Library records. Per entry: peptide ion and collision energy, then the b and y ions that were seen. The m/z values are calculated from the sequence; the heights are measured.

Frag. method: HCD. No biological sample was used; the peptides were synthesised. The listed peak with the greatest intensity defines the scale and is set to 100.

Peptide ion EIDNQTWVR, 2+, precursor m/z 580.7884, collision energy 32
175.119 34 y1
243.134 6 b2
274.187 28 y2
460.267 38 y3
472.204 1 b4
561.314 56 y4
689.373 26 y5
803.416 34 y6
918.443 100 y7
1031.527 2 y8

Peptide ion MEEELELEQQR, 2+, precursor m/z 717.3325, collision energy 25
175.119 9 y1
261.090 58 b2
303.178 14 y2
390.133 30 b3
431.236 34 y3
458.248 4 y7^2
519.176 37 b4
560.279 64 y4
587.291 7 y9^2
632.260 22 b5
651.812 5 y10^2
673.363 75 y5
761.302 22 b6
802.405 100 y6
874.386 12 b7
915.489 66 y7
1003.429 6 b8
1044.532 43 y8
1131.487 3 b9
1173.575 66 y9
1259.546 2 b10
1302.617 10 y10

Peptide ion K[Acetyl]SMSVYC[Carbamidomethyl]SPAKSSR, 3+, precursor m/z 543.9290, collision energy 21
258.145 24 b2
323.188 4 y6^2
366.704 1 y7^2
389.185 9 b3
446.719 3 y8^2
476.217 3 b4
528.251 30 y9^2
575.286 3 b5
577.785 16 y10^2
621.301 51 y11^2
645.368 4 y6
686.821 100 y12^2
730.337 46 y13^2
732.400 3 y7
892.431 2 y8
1055.494 1 y9

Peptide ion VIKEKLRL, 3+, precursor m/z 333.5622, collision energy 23
213.160 2 b2
288.203 1 y2
393.763 61 y6^2
401.287 4 y3
450.305 100 y7^2
529.382 6 y4
658.425 22 y5
786.520 3 y6

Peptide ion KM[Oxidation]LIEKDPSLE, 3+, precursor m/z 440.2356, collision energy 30
148.060 100 y1
195.114 6 b3^2
261.145 11 y2
276.138 3 b2
389.222 7 b3
437.739 10 b7^2
445.229 1 y4
486.265 6 b8^2
502.306 7 b4
529.781 32 b9^2
586.323 16 b10^2
631.348 5 b5
688.351 2 y6
759.443 2 b6
817.394 1 y7
874.470 6 b7

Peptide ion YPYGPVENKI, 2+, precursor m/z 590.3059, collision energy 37
132.102 19 y1
260.197 38 y2
261.123 100 b2
350.205 6 y6^2
374.240 44 y3
424.187 9 b3
481.208 28 b4
503.282 24 y4
508.774 20 y9^2
602.351 10 y5
677.329 18 b6
699.404 35 y6
756.425 78 y7
919.488 55 y8
1016.541 19 y9

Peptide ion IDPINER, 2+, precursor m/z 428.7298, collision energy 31
175.119 16 y1
229.118 16 b2
304.162 5 y2
314.674 64 y5^2
418.204 44 y3
531.289 37 y4
628.341 100 y5
743.368 10 y6

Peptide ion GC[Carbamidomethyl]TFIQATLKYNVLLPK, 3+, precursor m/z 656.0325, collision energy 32
147.113 17 y1
218.059 31 b2
244.166 100 y2
319.107 8 b3
357.250 14 y3
466.175 1 b4
470.334 4 y4
487.805 3 y8^2
544.347 2 y9^2
569.402 2 y5
579.260 2 b5
594.871 5 y10^2
630.390 10 y11^2
683.445 5 y6
694.419 21 y12^2
750.961 29 y13^2
824.495 19 y14^2
846.508 11 y7
875.019 23 y15^2
974.603 5 y8
1087.687 3 y9
1188.735 5 y10
1259.772 7 y11
1387.831 3 y12

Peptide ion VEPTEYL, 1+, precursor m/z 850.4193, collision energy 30
132.102 12 y1
229.118 18 b2
295.165 26 y2
326.171 4 b3
424.208 8 y3
427.219 5 b4
525.255 7 y4
556.261 13 b5
622.308 100 y5
719.325 10 b6

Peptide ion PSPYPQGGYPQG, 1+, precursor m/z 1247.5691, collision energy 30
204.098 3 y2
282.145 4 b3
301.151 46 y3
445.208 18 b4
464.214 9 y4
542.261 5 b5
578.257 5 y6
670.320 9 b6
727.341 6 b7
784.362 7 b8
803.368 100 y8
947.426 46 b9
966.432 6 y9
1063.484 31 y10
1172.537 5 b11